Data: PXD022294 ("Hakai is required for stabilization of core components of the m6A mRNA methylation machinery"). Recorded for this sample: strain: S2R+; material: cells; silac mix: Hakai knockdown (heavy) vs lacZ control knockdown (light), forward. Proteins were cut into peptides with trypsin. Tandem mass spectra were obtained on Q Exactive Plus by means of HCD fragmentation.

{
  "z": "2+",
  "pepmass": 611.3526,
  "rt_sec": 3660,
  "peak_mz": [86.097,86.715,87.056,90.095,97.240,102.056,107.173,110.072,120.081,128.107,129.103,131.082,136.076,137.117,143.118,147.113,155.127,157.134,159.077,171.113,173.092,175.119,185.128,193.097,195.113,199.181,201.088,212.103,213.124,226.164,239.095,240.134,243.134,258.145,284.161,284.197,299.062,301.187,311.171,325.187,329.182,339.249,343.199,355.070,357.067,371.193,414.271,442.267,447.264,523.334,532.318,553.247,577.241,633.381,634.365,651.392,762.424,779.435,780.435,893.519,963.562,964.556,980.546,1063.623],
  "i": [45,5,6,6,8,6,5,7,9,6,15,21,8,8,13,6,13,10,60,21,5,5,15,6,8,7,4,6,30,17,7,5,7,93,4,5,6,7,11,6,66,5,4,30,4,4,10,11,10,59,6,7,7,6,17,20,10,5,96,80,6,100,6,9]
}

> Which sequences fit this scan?
SAVAIEQPSIAK(+8.01)
Reliability: 99%

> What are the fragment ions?
- 86.097: imm L/I
- 102.056: imm E
- 131.082: a2
- 137.117: y1-H2O
- 143.118: AV-CO internal
- 155.127: y1
- 157.134: AI-CO internal
- 159.077: b2
- 171.113: AV internal
- 185.128: AI internal
- 226.164: y2
- 240.134: b3-H2O
- 243.134: IE internal
- 258.145: b3
- 284.197: VAI internal
- 301.187: a4
- 311.171: b4-H2O
- 329.182: b4
- 339.249: y3
- 371.193: IEQ internal
- 414.271: a5
- 442.267: b5
- 447.264: y8 2+
- 523.334: y5
- 532.318: y10 2+
- 633.381: y6-H2O
- 634.365: y6-NH3
- 651.392: y6
- 762.424: y7-H2O
- 780.435: y7
- 893.519: y8
- 964.556: y9
- 1063.623: y10